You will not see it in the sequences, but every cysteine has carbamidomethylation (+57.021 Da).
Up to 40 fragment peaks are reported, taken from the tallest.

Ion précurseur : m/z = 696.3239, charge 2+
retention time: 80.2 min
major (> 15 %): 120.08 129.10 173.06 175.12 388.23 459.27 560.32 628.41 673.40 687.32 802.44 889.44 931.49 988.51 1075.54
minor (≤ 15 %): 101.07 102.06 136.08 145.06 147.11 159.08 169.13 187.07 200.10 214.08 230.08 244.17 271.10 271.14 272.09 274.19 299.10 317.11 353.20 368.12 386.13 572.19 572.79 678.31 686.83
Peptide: GDGSSGEEITANVR
Confidence: 0.99
Modified residues: none | Calculated monoisotopic mass: 1390.6325 Da | Explained intensity: 70% | Bond coverage: 12 of 13 | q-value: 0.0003
Labelled peaks: imm. E (102.06) | a2 (145.06) | int(GE-CO) (159.08) | b2 (173.06) | y1 (175.12) | int(GE) (187.07) | b3 (230.08) | y2 (274.19) | b4-H2O (299.10) | b4 (317.11) | b5-H2O (386.13) | y3 (388.23) | y4 (459.27) | y5 (560.32) | b7-H2O (572.19) | y6 (673.40) | p-H2O++ (687.32) | y7 (802.44) | y8 (931.49) | y9 (988.51) | y10 (1075.54)

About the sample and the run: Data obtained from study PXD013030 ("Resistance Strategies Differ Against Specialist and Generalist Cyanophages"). Sample details: organism: Synechococcus; treatment: cyanophage infection. Proteolysis was carried out with trypsin. Note that the data were acquired on Q Exactive with HCD fragmentation.